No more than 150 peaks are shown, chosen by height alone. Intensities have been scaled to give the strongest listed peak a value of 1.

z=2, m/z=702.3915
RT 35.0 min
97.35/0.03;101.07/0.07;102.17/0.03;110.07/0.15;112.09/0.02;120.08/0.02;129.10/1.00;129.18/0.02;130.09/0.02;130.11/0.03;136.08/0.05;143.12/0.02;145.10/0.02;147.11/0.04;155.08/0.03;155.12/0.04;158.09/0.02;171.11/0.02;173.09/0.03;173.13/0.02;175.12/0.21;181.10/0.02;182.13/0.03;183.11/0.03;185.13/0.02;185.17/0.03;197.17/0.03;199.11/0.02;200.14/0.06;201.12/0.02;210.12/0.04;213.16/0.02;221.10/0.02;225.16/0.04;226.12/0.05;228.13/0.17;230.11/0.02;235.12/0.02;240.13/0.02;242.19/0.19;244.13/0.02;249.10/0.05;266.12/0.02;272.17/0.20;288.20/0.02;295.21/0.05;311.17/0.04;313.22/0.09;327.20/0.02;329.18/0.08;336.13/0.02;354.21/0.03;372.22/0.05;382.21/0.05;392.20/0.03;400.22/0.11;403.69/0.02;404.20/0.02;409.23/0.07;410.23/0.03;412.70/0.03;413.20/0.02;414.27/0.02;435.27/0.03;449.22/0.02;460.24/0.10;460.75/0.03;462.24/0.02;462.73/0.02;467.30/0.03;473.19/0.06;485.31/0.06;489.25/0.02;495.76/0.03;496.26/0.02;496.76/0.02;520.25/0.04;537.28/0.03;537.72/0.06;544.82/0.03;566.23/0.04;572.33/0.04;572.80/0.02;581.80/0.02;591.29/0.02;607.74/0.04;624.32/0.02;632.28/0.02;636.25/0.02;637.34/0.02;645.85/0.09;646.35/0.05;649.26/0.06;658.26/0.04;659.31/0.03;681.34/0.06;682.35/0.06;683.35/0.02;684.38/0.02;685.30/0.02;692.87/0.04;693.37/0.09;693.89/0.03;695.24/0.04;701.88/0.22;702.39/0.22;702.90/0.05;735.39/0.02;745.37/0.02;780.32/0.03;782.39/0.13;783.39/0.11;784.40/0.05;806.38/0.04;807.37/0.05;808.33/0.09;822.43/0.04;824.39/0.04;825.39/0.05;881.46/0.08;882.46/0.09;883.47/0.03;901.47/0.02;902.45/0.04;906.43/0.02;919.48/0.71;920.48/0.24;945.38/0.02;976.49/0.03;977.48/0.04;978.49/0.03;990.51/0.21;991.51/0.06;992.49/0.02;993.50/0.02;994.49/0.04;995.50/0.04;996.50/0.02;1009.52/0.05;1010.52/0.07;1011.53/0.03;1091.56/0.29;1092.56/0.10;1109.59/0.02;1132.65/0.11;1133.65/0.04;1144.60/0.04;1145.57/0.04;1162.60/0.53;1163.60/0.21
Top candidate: LKATAPSYHFIR
Posterior probability: 0.99
Elemental formula: C66H102N18O16 | Monoisotopic mass: 1402.7721 Da | Precursor error: -2.6 ppm | Explained intensity: 46% | Backbone bonds with an ion: 11 of 11 | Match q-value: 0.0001 | Residues the ladder does not order: none
Fragment ions:
imm(H) 110.07
imm(R-NH3) 112.09
imm(F) 120.08
imm(Y) 136.08
int. AT-CO 145.10
int. AT-H2O 155.08
y1-NH3 158.09
int. AT 173.09
y1 175.12
int. KA 200.14
b2-NH3 225.16
int. ATA-H2O 226.12
b2 242.19
int. ATA 244.13
y2 288.20
b3-H2O 295.21
b3 313.22
int. KATA 372.22
b4 414.27
y3 435.27
y7^2 460.24
y7^2 iso1 460.75
b5-H2O 467.30
b5 485.31
y8^2 495.76
y8^2 iso1 496.26
y9-H2O^2 537.28
y4 572.33
y10-H2O^2 572.80
y10^2 581.80
int. PSYHF 632.28
y11-NH3^2 637.34
y11^2 645.85
y11^2 iso1 646.35
precursor^2 702.39
y5 735.39
int. PSYHFI 745.37
y6 822.43
y7-H2O 901.47
y7-NH3 902.45
y7 919.48
y7 iso1 920.48
y8 990.51
y8 iso1 991.51
y9 1091.56
y9 iso1 1092.56
y10-NH3 1145.57
y10 1162.60
y10 iso1 1163.60

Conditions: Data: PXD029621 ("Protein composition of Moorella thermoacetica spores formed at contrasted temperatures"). The sample originates from Moorella thermoacetica ATCC 39073. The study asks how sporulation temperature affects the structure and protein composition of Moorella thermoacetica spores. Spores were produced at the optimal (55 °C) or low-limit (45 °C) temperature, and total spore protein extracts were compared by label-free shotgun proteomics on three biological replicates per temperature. Sample details: strain: ATCC 39073; material: spores; treatment: sporulation at 55 °C; medium: meat liver agar; extract: total spore protein extract. The protease here was trypsin. For these measurements the instrument was Exactive Plus and fragmentation was done by HCD.